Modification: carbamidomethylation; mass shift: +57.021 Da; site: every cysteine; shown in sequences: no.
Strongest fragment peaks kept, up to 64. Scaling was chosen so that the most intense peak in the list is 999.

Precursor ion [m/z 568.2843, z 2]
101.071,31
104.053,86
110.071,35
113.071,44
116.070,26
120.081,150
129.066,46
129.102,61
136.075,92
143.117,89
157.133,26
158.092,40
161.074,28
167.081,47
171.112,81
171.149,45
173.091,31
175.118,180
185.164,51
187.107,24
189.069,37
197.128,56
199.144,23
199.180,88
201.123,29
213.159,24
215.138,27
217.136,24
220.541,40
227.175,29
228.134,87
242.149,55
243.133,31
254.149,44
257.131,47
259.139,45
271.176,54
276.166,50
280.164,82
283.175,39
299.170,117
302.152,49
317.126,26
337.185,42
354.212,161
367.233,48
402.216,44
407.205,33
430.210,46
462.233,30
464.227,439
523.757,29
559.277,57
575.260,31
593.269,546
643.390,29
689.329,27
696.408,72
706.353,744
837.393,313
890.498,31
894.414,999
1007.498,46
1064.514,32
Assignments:
101.071,a2
104.053,imm. M
129.066,b2
143.117,internal GL-CO
158.092,y1-NH3
161.074,internal GM-CO
171.112,internal GL
175.118,y1
189.069,internal GM
215.138,internal LE-CO
228.134,internal GLG
242.149,b3
243.133,internal LE
259.139,y2-NH3
271.176,a4
276.166,y2
299.170,b4
302.152,internal LGM
402.216,a5
407.205,y3
430.210,b5
464.227,y4
523.757,y10-H2O++
559.277,p-H2O++
575.260,y5-H2O
593.269,y5
689.329,y6-NH3
706.353,y6
837.393,y7
894.414,y8
1007.498,y9
1064.514,y10
Top hit: AGLGMLEGMTR, secure, 99%
Formula: C46H82N14O15S2 | Calculated mass: 1134.5525 Da | Precursor mass error: +1.3 ppm | Backbone bonds with an ion: 10 of 10 | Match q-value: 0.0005 | Residues the ladder does not order: none

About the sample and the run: Conditions of this sample: organism: Homo sapiens; material: ancient dental calculus; protein fraction: insoluble (GuHCl). The protease used was trypsin.